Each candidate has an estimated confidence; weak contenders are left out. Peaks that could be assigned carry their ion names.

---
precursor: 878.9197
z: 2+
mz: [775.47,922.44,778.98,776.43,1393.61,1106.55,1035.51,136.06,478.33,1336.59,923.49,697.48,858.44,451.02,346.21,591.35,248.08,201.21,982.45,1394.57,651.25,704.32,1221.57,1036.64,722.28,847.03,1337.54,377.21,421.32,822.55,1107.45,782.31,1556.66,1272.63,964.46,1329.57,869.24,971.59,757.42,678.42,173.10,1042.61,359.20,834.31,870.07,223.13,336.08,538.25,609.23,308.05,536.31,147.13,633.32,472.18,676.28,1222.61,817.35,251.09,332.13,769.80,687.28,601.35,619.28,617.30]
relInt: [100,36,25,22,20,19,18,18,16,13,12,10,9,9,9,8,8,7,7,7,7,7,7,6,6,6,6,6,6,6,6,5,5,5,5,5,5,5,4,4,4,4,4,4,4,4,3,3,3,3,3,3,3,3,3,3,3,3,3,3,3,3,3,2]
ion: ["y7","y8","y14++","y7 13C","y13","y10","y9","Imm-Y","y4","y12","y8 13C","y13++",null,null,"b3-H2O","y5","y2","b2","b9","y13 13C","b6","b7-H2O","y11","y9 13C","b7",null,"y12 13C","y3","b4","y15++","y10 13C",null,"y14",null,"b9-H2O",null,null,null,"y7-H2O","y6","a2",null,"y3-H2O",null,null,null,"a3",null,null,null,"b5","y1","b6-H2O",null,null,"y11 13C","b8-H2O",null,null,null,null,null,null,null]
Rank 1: ISYGN(deam)DALM(ox)PSLTETK, probability 99%
Mods: deamidation on N5 and oxidation on M9 | Molecular formula: C75H121N17O29S | Monoisotopic mass: 1755.8237 Da | Mass error: +0.7 ppm | Backbone bonds with an ion: 15 of 15 | Source protein: Amyloid-beta precursor protein (APP, P05067) | Residues: 586-601 | Order taken from the database: none

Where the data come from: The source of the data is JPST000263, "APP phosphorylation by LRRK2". The sample comes from Homo sapiens. In vitro kinase assay testing whether LRRK2 phosphorylates amyloid precursor protein (APP751), with phosphosites mapped by LC-MS/MS and quantification of the T724-containing peptide. Experimental condition: material: recombinant APP751 protein, in vitro kinase reaction; treatment: LRRK2 wild-type full-length kinase assay; extract: in-gel digest (SDS-PAGE). Proteolysis: trypsin. Source instrument: Orbitrap Fusion. Fragment tolerance: 0.5 m/z.